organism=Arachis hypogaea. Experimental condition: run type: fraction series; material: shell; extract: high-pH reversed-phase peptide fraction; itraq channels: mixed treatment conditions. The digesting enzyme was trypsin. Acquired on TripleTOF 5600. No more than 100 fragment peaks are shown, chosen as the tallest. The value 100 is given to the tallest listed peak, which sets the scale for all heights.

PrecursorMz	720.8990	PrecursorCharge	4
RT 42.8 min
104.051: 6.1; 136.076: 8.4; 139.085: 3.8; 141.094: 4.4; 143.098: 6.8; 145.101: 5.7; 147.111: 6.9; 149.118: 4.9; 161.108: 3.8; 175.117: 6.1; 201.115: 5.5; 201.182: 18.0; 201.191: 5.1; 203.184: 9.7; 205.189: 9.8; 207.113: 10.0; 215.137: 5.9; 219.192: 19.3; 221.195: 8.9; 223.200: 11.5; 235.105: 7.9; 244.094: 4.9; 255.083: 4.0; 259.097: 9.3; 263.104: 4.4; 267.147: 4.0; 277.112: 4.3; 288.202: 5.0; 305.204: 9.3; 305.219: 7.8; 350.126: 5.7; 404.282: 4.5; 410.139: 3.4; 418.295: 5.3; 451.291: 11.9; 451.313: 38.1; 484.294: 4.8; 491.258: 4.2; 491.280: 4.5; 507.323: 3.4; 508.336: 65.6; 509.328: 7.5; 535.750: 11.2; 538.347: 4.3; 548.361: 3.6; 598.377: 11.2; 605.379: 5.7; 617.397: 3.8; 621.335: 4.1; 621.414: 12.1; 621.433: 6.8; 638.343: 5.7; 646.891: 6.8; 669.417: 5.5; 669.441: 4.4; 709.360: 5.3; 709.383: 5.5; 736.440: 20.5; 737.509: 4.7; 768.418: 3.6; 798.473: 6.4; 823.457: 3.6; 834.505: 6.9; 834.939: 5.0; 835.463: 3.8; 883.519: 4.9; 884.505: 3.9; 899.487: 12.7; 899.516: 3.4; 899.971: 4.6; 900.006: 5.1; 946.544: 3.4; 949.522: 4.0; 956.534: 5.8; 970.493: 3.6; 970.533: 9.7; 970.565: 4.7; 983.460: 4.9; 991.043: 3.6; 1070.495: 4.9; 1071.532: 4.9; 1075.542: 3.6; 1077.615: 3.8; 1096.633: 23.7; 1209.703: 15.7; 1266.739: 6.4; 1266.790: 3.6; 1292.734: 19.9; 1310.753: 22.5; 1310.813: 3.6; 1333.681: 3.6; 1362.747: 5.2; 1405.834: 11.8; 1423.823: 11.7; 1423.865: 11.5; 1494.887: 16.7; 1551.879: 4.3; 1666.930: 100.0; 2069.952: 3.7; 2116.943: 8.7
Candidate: (itraq8)-K(itraq8)TEEITLAGN(deam)MLSFDIGK(itraq8) 0.98
Modified residues: an iTRAQ 8-plex tag on the N-terminus, an iTRAQ 8-plex tag on K1, deamidation on N10 and an iTRAQ 8-plex tag on K18
Molecular formula: C107[13C]21H214N29[15N]3O39S
Precursor error: -14.3 ppm
Bonds covered: 16 of 17
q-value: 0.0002
Order not fixed by the main ion series: T2-E3
Peak identities: 451.31: y1, 508.34: y2, 621.43: y3, 736.44: y4, 883.52: y5, 970.57: y6, 737.51: b1, 484.29: b3^2+, 1096.63: b4, 1209.70: b5, 605.38: b5^2+, 1310.75: b6, 1423.87: b7, 1494.89: b8, 1551.88: b9, 1666.93: b10, 899.49: b11^2+, 1292.73: b6-18, 646.89: b6-18^2+, 1405.83: b7-18, 991.04: b13-17^2+, 207.11: internal SF-28, 215.14: internal IT, 235.11: internal SF, 104.05: imm M